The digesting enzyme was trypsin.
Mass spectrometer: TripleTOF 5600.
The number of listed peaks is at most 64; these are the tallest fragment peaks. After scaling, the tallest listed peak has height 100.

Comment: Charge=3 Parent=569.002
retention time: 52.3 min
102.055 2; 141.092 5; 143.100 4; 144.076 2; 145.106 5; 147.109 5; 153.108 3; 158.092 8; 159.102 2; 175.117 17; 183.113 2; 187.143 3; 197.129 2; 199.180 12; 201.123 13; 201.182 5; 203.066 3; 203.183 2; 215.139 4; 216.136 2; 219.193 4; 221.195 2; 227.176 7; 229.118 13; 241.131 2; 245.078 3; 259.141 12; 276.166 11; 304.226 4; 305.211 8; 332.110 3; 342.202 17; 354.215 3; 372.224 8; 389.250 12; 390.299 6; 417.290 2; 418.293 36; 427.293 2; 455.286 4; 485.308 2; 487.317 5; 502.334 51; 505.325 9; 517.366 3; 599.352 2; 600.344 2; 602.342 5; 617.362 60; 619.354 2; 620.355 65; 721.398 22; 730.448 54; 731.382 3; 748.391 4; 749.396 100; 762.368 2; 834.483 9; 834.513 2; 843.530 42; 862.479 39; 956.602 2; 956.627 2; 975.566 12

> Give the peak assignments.
y1 +R 175.117 | y2 +T 276.166 | y3 +L 389.250 | y4 +I 502.334 | y5 +D 617.362 | y6 +I 730.448 | y7 +L 843.530 | y8 +I 956.602 | b1 +[+304.2054]-L 418.293 | b2 +S 505.325 | b3 +D 620.355 | b4 +E 749.396 | b5 +I 862.479 | b6 +L 975.566 | y1-NH3 158.092 | y2-NH3 259.141 | y3-NH3 372.224 | y4-NH3 485.308 | y5-H2O 599.352 | b2-H2O 487.317 | b3-H2O 602.342 | b4-H2O 731.382 | a1 390.299 | a4 721.398 | a5 834.483 | internal LT-CO 187.143 | internal LT-H2O 197.129 | internal IL-CO 199.180 | internal ID-CO 201.123 | internal SD 203.066 | internal LT 215.139 | internal IL 227.176 | internal ID 229.118 | internal DE 245.078 | internal SDE 332.110 | internal LID 342.202 | internal ILID 455.286 | Imm-E 102.055 | intact tag 305.211

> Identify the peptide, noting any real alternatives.
[+304.2054]-LSDEILIDILTR
Assignment confidence: high

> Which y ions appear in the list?
y1, y2, y3, y4, y5, y6, y7 and y8.

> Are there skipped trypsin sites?
None present.